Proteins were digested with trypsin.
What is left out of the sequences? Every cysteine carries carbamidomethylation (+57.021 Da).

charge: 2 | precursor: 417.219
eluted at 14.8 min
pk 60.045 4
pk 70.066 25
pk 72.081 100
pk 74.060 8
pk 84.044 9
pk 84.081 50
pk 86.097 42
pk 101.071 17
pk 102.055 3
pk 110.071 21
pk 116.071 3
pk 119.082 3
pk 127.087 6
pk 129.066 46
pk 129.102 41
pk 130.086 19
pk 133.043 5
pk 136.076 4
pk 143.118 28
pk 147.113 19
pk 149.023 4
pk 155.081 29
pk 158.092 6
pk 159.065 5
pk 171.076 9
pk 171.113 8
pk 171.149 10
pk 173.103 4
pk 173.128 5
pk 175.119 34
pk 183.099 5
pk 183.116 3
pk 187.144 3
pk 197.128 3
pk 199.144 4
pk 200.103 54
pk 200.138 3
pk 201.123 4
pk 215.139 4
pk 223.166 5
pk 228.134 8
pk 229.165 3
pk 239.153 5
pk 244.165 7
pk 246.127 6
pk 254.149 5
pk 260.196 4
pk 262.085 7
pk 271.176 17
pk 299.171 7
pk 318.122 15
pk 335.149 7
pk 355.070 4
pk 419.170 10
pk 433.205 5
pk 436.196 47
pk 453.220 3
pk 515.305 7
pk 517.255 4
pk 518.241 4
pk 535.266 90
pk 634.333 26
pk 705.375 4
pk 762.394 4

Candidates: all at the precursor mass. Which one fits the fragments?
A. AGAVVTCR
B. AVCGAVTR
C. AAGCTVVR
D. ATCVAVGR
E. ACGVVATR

A

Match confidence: firm
What each peak is: [(72.08, "V immonium"), (74.06, "T immonium"), (101.07, "a2"), (129.07, "b2"), (133.04, "C(cam) immonium"), (143.12, "internal AV-CO"), (158.09, "y1-NH3"), (171.11, "internal AV"), (171.15, "internal VV-CO"), (173.13, "internal VT-CO"), (175.12, "y1"), (199.14, "internal VV"), (200.10, "b3"), (201.12, "internal VT"), (228.13, "internal GAV"), (262.09, "internal TC"), (271.18, "a4"), (299.17, "b4"), (318.12, "y2-NH3"), (335.15, "y2"), (419.17, "y3-NH3"), (436.20, "y3"), (517.26, "y4-H2O"), (518.24, "y4-NH3"), (535.27, "y4"), (634.33, "y5"), (705.38, "y6"), (762.39, "y7")]